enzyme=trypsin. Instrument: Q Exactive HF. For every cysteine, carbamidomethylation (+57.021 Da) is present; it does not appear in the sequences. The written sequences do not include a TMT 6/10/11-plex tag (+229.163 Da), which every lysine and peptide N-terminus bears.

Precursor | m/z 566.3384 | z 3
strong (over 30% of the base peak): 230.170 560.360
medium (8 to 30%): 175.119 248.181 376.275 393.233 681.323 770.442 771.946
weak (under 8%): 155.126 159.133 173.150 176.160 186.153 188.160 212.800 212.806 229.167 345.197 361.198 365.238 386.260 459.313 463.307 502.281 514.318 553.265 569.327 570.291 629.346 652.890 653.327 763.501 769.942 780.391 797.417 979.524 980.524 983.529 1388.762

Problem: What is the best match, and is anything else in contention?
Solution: YCQVKPSK
Conf.: very strong

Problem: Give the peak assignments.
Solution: intact tag 230.170, a1+ 365.238, y1+ 376.275, b1+ 393.233, y4++ 459.313, y2+ 463.307, b2+ 553.265, y3+ 560.360, b5++ 569.327, y7++ 652.890, a3+ 653.327, b3+ 681.323, b4+ 780.391